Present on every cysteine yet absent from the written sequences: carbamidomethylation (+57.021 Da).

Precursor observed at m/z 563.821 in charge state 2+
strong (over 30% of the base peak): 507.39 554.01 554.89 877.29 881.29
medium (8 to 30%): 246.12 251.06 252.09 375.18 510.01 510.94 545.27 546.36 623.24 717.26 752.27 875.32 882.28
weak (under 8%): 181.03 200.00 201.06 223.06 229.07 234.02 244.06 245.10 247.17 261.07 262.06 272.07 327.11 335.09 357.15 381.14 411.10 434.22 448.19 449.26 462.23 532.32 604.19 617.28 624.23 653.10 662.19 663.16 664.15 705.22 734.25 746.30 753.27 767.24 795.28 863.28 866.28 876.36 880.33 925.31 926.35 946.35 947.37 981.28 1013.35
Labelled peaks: 881.29 -> y7, 507.39 -> y8++, 554.89 -> prec-H2O++, 882.28 -> y7 isotope, 752.27 -> y6, 510.01 -> y4, 623.24 -> y5, 252.09 -> y2, 875.32 -> b7, 246.12 -> b2, 375.18 -> b3, 381.14 -> y3, 753.27 -> y6 isotope, 234.02 -> y2-H2O, 863.28 -> y7-H2O, 876.36 -> b7 isotope, 617.28 -> b5, 746.30 -> b6, 624.23 -> y5 isotope, 357.15 -> b3-H2O, 946.35 -> b8, 181.03 -> y1, 229.07 -> b2-NH3, 947.37 -> b8 isotope
Call: LK[Label:2H(4)]EELEEAR[Label:13C(6)]
Confidence: 99%
Theoretical neutral mass: 1125.6275 Da
Intensity explained: 60%
Bonds covered: 8 of 8
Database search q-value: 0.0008
Protein: Eukaryotic translation initiation factor 4 gamma 1 (EIF4G1, Q04637)
Protein positions: 880-888
Order not fixed by the main ion series: none

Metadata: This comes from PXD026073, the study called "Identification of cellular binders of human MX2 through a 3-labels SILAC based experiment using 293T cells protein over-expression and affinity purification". Origin (species): Homo sapiens. Sample details: strain: 293T; material: cell lysate; extract: streptavidin affinity purification. Protease for the digest: trypsin. Spectrometer: LTQ Orbitrap Velos. Fragment masses are of low resolution, good to about 0.5 m/z.